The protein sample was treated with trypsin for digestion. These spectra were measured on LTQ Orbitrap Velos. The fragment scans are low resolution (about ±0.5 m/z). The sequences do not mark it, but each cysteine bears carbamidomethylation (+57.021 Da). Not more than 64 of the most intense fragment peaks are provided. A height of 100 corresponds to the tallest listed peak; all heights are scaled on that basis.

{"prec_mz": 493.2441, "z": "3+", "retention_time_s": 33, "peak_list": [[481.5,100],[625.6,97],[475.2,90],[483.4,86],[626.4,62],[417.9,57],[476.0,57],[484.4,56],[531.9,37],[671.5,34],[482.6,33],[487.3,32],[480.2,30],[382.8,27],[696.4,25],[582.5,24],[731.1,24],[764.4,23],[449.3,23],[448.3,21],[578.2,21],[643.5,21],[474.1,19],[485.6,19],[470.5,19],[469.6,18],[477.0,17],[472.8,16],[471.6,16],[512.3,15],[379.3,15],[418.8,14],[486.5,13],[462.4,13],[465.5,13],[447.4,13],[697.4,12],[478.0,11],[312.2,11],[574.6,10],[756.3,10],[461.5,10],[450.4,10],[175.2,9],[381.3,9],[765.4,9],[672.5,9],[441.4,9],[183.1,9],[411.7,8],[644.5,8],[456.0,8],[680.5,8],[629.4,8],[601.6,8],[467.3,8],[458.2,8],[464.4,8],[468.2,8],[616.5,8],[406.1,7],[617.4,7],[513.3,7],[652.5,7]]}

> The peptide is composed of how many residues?
It contains 12 residues.

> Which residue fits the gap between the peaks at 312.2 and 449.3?
The gap amounts to 137.1; the matching residue is histidine (H) at residue mass 137.1.

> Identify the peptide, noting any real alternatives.
QVSTNLAWEHHR
Estimated probability: 99%
Could also be: -

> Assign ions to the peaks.
625.6 y10++ | 475.2 y7++ | 417.9 y10+++ or y6++ | 531.9 y8++ | 487.3 p-H2O+++ | 582.5 y9++ | 764.4 y5 | 449.3 y3 | 578.2 y4 | 643.5 b6 or b11-H2O++ | 512.3 b5-H2O | 312.2 y2 | 450.4 y3 isotope | 175.2 y1 | 765.4 y5 isotope | 652.5 b11++

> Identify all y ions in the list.
y1, y2, y3, y4, y5, y7, y8, y9 and y10.

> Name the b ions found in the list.
b11.